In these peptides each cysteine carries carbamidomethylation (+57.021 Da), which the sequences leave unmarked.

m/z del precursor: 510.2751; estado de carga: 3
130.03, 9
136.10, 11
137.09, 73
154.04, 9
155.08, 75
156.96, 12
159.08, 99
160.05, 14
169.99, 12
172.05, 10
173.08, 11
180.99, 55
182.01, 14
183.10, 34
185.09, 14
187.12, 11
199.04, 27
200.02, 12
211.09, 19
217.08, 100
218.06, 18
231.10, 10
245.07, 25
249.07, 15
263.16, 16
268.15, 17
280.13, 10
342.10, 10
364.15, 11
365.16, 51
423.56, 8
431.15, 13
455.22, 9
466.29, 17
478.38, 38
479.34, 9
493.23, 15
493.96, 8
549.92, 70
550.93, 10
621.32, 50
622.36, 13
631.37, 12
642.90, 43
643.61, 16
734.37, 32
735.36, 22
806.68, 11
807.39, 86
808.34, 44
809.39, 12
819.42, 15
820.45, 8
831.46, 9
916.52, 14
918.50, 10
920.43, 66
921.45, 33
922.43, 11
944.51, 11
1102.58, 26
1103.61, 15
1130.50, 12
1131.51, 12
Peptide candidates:
* DEWLR(+10)PEDLPIK(+8) - 99%
Precursor error: -1.1 ppm
Share of listed intensity explained: 52%
Bonds covered: 9 of 11
From protein: Serine--tRNA ligase, cytoplasmic (SARS1, P49591)
Position in protein: 282-293
Measured neutral mass: 1527.803 Da
Residues the ladder does not order: D1-E2, E7-D8
Peak labels: 217.08 a2, 159.08 immonium W, 807.39 b6, 155.08 y1, 137.09 y1-H2O, 549.92 y9++, 365.16 y3, 808.34 b6 M+1, 642.90 y10++, 478.38 y4, 183.10 y3++, 245.07 b2, 268.15 y2, 819.42 y7, 493.23 y8++, 431.15 b3, 631.37 b10++, 479.34 y4 M+1, 820.45 y7 M+1

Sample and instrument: The analysed material came from Homo sapiens. Mass spectrometer: Orbitrap Fusion. Fragment m/z values are accurate only to about 0.5.